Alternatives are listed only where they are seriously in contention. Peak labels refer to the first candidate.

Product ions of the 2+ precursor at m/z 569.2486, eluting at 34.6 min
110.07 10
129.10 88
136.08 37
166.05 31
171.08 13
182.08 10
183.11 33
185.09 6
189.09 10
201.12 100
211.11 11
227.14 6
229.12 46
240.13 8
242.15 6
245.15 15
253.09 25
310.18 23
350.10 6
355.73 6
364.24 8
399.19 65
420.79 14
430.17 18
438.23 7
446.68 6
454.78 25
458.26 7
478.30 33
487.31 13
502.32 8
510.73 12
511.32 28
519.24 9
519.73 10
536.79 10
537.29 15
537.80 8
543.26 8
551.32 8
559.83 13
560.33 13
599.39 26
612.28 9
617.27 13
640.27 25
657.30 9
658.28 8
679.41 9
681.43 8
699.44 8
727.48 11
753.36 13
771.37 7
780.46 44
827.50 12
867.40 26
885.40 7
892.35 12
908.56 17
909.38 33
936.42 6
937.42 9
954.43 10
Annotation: 201.12 (a2); 229.12 (b2); 136.08 (imm Y); 909.38 (y7); 166.05 (y1); 867.40 (b7-18); 253.09 (y2); 640.27 (b5-18); 430.17 (internal YEH); 617.27 (y5); 753.36 (b6-18); 892.35 (y7-17); 211.11 (b2-18); 954.43 (b8-18); 110.07 (imm H); 189.09 (y2-64); 658.28 (b5); 543.26 (internal YEHI); 885.40 (b7); 771.37 (b6); 350.10 (y3-17); 446.68 (y7-17^2+)
Peptide matches: {"EVYEHINSM(ox)": "confident, 99%"}
Molecular formula: C48H72N12O18S
Calculated mass: 1136.4808 Da
Intensity explained: 40%
Organism: Homo sapiens
Measured neutral mass: 1136.483 Da
Residues the ladder does not order: E1-V2, Y3-E4

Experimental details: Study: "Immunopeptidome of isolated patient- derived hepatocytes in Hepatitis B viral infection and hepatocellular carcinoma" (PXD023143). Species of origin: Homo sapiens. Recorded for this sample: extract: HLA-I bound peptides (immunoprecipitation). The spectra come from peptides that were not subjected to protease digestion. The fragmentation method was HCD, and the measurements were made on Orbitrap Fusion Lumos.